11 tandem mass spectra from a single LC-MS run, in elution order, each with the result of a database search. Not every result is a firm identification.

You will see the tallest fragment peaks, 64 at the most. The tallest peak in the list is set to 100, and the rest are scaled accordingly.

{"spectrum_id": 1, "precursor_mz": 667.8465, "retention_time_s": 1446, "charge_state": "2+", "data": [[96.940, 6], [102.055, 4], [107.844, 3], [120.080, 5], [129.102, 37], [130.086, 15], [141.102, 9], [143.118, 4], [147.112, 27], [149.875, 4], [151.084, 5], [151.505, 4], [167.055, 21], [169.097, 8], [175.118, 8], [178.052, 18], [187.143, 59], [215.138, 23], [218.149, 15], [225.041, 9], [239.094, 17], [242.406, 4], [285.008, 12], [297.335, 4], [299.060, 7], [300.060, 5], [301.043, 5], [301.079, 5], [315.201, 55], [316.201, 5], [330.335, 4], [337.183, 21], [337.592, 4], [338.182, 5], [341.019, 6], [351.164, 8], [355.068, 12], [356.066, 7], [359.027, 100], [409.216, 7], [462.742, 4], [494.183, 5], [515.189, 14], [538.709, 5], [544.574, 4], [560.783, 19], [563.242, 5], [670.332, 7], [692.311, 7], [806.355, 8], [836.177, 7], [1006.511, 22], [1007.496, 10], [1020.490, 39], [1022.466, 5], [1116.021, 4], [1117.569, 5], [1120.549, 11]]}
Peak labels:
ion	m/z
y1	147.112
y2	218.149
y3	315.201
y9	1006.511
y10	1120.549
y10 2+	560.783
b2	215.138
b5	563.242
b9	1020.490
y1-H2O	129.102
y1-NH3	130.086
a2	187.143
Candidate peptides:
* TLNPDKTIDPAK, carrying a sodium ion in place of a proton (+21.982 Da) at an undetermined site: 90%
Source protein: Putative ferredoxin-like protein YfhL (yfhL, A0A0K2GJ12) | Observed mass: 1333.678 Da

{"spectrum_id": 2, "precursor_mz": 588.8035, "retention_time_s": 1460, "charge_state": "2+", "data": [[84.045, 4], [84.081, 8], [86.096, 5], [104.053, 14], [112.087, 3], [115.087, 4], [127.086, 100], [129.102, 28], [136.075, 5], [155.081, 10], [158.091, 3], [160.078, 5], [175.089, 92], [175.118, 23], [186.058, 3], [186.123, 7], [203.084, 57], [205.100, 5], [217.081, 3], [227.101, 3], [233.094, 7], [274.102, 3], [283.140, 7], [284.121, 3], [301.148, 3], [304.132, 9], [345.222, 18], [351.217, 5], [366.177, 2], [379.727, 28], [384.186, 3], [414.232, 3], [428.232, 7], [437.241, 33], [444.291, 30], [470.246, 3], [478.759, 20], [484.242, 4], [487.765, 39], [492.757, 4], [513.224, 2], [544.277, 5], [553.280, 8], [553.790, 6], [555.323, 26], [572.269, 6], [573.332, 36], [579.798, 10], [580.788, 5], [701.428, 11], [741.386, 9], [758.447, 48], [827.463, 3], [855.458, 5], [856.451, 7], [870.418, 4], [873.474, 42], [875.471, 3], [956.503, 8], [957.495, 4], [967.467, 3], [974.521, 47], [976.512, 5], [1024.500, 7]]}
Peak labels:
ion	m/z
y1	175.118
y3	345.222
y4	444.291
y5	573.332
y6	701.428
y6 2+	351.217
y7	758.447
y7 2+	379.727
y8	873.474
y8 2+	437.241
y9	974.521
y9 2+	487.765
y10 2+	553.280
b2	203.084
b3	304.132
y1-NH3	158.091
y5-H2O	555.323
y8-H2O	855.458
y8-NH3	856.451
y8-H2O 2+	428.232
y9-H2O	956.503
y9-NH3	957.495
y9-H2O 2+	478.759
y10-H2O 2+	544.277
a2	175.089
precursor-H2O 2+	579.798
internal GK	186.123
internal MT-CO	205.100
internal TN(+0.98)	217.081
internal MT	233.094
internal TN(+0.98)G	274.102
internal N(+0.98)GK	301.148
internal GKEV	414.232
E-H2O immonium	84.045
K-NH3 immonium	84.081
L/I immonium	86.096
M immonium	104.053
R-NH3 immonium	112.087
Candidate peptides:
* AMTN(+0.98)GKEVGLR: 99%
Bond coverage: 9 of 10 | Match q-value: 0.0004 | Source protein: Putative Nitrite oxidoreductase, membrane subunit (NITMOv2_3624, A0A0K2GGE5) | Observed mass: 1175.592 Da | Stretches of unproven order: G9-L10

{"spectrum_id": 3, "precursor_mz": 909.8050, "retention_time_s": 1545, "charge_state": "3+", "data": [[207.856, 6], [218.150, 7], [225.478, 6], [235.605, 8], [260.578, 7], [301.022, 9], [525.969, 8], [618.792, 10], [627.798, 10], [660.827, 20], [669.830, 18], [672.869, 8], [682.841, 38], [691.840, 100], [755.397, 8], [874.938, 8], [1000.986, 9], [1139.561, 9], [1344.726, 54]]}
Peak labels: nothing assigned
Candidate peptides: no peptide assigned
Observed mass: 2726.393 Da

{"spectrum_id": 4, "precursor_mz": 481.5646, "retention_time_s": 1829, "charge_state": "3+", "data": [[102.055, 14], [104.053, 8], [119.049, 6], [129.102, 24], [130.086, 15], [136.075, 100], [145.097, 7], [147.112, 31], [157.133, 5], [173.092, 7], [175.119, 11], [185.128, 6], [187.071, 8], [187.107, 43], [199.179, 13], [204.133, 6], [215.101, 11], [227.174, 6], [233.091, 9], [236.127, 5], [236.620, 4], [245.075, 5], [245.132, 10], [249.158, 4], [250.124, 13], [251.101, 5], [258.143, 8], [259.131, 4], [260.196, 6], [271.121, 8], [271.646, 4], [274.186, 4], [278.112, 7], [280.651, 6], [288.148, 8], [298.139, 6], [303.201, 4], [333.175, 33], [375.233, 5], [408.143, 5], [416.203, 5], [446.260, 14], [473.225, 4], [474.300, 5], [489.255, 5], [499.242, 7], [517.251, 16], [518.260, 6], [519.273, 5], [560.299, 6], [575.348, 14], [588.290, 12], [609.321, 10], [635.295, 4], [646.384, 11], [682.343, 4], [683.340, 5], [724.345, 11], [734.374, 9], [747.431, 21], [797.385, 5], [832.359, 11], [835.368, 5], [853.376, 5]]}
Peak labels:
ion	m/z
y1	147.112
y3	333.175
y4	446.260
y5	609.321
y6	724.345
b2	288.148
b3	416.203
b4	517.251
b4 2+	259.131
b5	588.290
b7	832.359
y1-H2O	129.102
y1-NH3	130.086
y2-H2O	258.143
b2-NH3	271.121
b4-H2O	499.242
b4-H2O 2+	250.124
a4	489.255
a5	560.299
internal TA-CO	145.097
internal TA	173.092
internal GE	187.071
internal ED	245.075
E immonium	102.055
M immonium	104.053
Y immonium	136.075
Candidate peptides:
* MRQTAEDYLGEK selected as M+2: 99%
Bond coverage: 9 of 11 | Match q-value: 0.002 | Source protein: Chaperone protein DnaK (dnaK, A0A0K2GDF1) | Observed mass: 1441.672 Da (M+2 peak) | Stretches of unproven order: M1-R2, G10-E11

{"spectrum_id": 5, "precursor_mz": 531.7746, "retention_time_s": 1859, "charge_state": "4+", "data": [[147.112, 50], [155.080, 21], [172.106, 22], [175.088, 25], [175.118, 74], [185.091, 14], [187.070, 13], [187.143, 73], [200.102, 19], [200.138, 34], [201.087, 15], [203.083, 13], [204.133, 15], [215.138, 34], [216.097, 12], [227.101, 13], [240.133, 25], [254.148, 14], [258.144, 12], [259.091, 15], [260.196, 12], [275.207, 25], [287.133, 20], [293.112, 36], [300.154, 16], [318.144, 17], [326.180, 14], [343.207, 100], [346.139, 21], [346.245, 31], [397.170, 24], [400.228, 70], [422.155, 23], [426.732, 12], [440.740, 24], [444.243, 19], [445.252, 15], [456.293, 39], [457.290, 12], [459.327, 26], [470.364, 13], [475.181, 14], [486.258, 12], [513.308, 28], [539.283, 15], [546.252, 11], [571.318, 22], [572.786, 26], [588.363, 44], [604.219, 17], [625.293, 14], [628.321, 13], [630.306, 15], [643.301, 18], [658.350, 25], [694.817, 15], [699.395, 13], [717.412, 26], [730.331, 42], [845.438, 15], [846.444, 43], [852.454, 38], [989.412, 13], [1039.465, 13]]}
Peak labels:
ion	m/z
y1	175.118
y3	343.207
y3 2+	172.106
y4	456.293
y5	571.318
y6	658.350
y8	852.454
y8 2+	426.732
b2	258.144
b4	486.258
b6	628.321
y3-NH3	326.180
b2-H2O	240.133
b5-H2O	539.283
internal IDA	300.154
internal DPPS	397.170
internal PSNTKD	643.301
Candidate peptides:
* EKIDAAPSNTKDPPSDLPAR selected as M+2: 90%
Bond coverage: 9 of 19 | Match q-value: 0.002 | Source protein: Uncharacterized protein (NITMOv2_3342, A0A0K2GFJ7) | Observed mass: 2123.069 Da (M+2 peak) | Stretches of unproven order: E1-K2, I3-D4, P7-D12, P18-A19

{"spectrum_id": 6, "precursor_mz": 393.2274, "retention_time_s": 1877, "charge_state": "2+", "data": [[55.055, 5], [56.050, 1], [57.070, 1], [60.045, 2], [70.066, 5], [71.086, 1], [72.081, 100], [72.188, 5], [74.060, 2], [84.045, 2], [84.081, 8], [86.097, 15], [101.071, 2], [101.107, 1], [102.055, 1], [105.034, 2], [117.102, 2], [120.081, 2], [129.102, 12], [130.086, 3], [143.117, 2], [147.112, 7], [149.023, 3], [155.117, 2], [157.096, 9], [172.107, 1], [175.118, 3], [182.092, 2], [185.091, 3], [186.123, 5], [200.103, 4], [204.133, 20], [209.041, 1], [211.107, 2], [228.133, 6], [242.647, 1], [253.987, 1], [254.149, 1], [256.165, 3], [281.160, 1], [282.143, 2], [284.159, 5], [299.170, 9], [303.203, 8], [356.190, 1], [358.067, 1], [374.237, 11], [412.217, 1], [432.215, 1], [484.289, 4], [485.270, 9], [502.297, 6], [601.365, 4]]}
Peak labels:
ion	m/z
y1	147.112
y2	204.133
y3	303.203
y4	374.237
y5	502.297
y6	601.365
b2	185.091
b3	284.159
b4	412.217
y1-H2O	129.102
y1-NH3	130.086
y2-H2O	186.123
y5-NH3	485.270
a2	157.096
a3	256.165
internal QA-CO	172.107
internal QA	200.103
internal VQ	228.133
internal VQA	299.170
internal QAVG	356.190
V immonium	72.081
Q-NH3 immonium	84.045
K-NH3 immonium	84.081
Q immonium	101.071
K immonium	101.107
Candidate peptides:
* (+27.99)-GVVQAVGK: 90%
Bond coverage: 6 of 7 | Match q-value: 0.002 | Source protein: Co-chaperonin GroES (groS, A0A0K2GAU8) | Observed mass: 784.440 Da | Stretches of unproven order: G1-V2

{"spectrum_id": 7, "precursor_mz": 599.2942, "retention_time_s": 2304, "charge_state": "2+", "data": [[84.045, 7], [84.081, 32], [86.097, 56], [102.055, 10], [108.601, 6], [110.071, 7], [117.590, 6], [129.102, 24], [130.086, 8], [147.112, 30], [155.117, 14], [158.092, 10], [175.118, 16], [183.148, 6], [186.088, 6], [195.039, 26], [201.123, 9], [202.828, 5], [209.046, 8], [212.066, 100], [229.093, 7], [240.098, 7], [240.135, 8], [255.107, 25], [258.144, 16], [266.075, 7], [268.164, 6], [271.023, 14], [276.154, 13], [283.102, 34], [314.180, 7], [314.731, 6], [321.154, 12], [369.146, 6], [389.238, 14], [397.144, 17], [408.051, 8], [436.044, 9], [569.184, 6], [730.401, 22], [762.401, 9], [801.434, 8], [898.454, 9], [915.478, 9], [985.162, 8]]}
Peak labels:
ion	m/z
y1	147.112
y2	276.154
y3	389.238
y7	730.401
y8	801.434
y9	915.478
b2	212.066
b3	283.102
b4	397.144
y1-H2O	129.102
y1-NH3	130.086
y2-H2O	258.144
y9-NH3	898.454
b2-NH3	195.039
b3-NH3	266.075
a3	255.107
a4	369.146
internal NA-CO	158.092
internal NA	186.088
internal GGN	229.093
E-H2O immonium	84.045
K-NH3 immonium	84.081
L/I immonium	86.097
E immonium	102.055
Candidate peptides:
* N(-17.03)NANAGGNILEK: 35%
* NN(-17.03)ANAGGNILEK: 35%
* something unlisted: 30%
Observed mass: 1196.574 Da

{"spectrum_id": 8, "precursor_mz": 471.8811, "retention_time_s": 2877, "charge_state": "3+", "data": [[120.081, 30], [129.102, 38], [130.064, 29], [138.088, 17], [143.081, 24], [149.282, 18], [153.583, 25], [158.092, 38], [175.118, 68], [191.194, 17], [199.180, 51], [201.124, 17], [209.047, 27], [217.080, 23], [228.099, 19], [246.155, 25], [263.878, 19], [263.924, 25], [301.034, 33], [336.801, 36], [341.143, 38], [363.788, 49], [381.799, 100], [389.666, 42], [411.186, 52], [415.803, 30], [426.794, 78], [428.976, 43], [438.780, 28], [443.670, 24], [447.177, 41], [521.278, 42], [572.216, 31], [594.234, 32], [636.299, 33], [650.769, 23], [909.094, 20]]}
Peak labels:
ion	m/z
y1	175.118
y2	246.155
y4	521.278
y5	636.299
y7 2+	443.670
y10 2+	594.234
y11 2+	650.769
y1-NH3	158.092
a2	199.180
F immonium	120.081
Candidate peptides:
* LLATEPDDFQAR with a calcium ion in place of two protons (+37.947 Da); the site is not settled: 90%
Source protein: Uncharacterized protein (NITMOv2_3620, A0A0K2GHC3) | Observed mass: 1412.621 Da

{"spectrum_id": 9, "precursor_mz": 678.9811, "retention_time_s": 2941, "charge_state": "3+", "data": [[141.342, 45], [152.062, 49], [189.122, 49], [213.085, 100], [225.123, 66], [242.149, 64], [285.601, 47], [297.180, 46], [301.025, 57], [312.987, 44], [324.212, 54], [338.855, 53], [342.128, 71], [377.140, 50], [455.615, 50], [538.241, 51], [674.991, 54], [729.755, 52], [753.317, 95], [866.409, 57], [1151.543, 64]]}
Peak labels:
ion	m/z
y4	538.241
y7	866.409
y10	1151.543
b2	242.149
b2-NH3	225.123
internal PDE	342.128
Candidate peptides:
* IQPDEEATGLDLSQHN(-17.03)ER: 35%
* something unlisted: 65%
Observed mass: 2033.921 Da

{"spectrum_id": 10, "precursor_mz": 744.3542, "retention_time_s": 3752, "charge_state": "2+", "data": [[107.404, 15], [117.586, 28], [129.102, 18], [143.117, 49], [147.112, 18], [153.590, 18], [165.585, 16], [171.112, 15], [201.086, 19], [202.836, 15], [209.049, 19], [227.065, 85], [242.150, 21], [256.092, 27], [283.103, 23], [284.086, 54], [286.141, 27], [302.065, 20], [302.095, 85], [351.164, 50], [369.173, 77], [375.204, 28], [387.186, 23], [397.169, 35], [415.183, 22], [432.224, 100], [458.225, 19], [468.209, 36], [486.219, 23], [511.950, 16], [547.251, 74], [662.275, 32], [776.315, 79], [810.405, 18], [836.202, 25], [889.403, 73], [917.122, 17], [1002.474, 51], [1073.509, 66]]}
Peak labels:
ion	m/z
y1	147.112
y3	375.204
y4	432.224
y5	547.251
y6	662.275
y7	776.315
y8	889.403
y9	1002.474
y10	1073.509
b3	302.095
b4	415.183
b5	486.219
y1-H2O	129.102
b2-H2O	227.065
b3-H2O	284.086
b4-H2O	397.169
b5-H2O	468.209
a4	387.186
a5	458.225
internal GI-CO	143.117
internal GI	171.112
internal GIA	242.150
Candidate peptides:
* EDGIALINN(+0.98)DGPMK: 95%
Bond coverage: 10 of 13 | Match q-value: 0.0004 | Source protein: 2-oxoglutarate:ferredoxin oxidoreductase, gamma subunit (forC, A0A0K2G856) | Observed mass: 1486.694 Da | Stretches of unproven order: E1-G3, P12-M13

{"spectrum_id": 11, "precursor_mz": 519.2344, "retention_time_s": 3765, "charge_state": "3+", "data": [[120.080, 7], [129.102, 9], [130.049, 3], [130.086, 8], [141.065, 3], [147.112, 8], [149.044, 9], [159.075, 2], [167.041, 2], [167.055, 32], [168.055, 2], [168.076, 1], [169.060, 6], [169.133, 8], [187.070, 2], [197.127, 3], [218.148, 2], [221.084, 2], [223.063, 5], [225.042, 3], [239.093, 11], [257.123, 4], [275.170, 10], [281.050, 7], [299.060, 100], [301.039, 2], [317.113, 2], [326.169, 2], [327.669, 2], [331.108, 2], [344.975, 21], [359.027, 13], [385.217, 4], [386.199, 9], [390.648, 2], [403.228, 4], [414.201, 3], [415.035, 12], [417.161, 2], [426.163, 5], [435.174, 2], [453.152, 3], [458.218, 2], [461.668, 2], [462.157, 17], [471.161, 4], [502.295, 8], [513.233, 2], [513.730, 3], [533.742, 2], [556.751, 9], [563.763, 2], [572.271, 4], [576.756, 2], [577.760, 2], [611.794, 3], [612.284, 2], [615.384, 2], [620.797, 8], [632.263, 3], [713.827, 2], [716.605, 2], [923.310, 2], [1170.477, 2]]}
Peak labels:
ion	m/z
y1	147.112
y2	218.148
y3	275.170
y4	403.228
y5	502.295
y6	615.384
y8 2+	458.218
y10 2+	572.271
y11 2+	620.797
y11 3+	414.201
y13 2+	713.827
b2	187.070
y1-H2O	129.102
y1-NH3	130.086
y4-H2O	385.217
y4-NH3	386.199
y9-H2O 2+	513.730
y10-NH3 2+	563.763
y11-H2O 2+	611.794
y11-NH3 2+	612.284
b2-H2O	169.060
b8-H2O	923.310
a2	159.075
precursor-H2O 3+	513.233
internal QGA	257.123
internal EPV	326.169
F immonium	120.080
Candidate peptides:
* EGEPVEFDIVQGAK with a calcium ion in place of two protons (+37.947 Da); the site is not settled: 90%
Source protein: DNA-binding transcriptional repressor (cspE, A0A0K2GBE9) | Observed mass: 1554.681 Da

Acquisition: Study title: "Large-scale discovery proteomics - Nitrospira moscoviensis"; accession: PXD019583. The sample analysed here came from Nitrospira moscoviensis. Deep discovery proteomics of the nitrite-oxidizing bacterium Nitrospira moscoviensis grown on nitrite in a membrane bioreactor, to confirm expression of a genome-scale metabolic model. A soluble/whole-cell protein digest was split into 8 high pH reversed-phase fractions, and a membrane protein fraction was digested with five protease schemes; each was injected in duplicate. The sample: run type: fraction series; strain: M-1; genome: NZ_CP011801.1; material: cells; medium: NOB mineral salts medium with nitrite; setting: membrane bioreactor, steady state; extract: soluble protein fraction, high pH reversed-phase fractionated; fraction: high pH fraction 2. Protease: trypsin. Spectra were acquired on Q Exactive.